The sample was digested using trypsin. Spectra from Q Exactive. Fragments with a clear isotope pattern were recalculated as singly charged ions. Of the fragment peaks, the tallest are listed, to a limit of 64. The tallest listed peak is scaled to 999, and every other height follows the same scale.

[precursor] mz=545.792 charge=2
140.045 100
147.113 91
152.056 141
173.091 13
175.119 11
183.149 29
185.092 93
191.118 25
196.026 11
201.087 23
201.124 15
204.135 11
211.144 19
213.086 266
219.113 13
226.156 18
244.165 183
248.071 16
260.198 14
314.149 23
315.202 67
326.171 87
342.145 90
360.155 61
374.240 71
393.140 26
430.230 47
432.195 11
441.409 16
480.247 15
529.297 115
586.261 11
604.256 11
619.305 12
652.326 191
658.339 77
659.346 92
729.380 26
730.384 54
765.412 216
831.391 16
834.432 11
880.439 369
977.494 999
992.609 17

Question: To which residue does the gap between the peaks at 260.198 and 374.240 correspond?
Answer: Difference 114.042, in line with asparagine (N) (residue mass 114.043).

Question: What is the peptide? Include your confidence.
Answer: {"IPDIYDNIK": "99%"}

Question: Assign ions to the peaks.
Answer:
147.113  y1
260.198  y2
374.240  y3
652.326  y5
765.412  y6
880.439  y7
977.494  y8
211.144  b2
326.171  b3
831.391  b7
480.247  y8-H2O++
183.149  a2
185.092  int PD-CO
213.086  int PD
393.140  int YDN
604.256  int PDIYD

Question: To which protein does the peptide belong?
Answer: Inositol hexakisphosphate and diphosphoinositol-pentakisphosphate kinase (F46F11.1, P91309), residues 734 to 742.

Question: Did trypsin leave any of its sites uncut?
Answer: There are none.

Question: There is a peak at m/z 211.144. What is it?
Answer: m/z 211.144 is assigned as b2, that is, the first 2 residues (IP), charge 1+.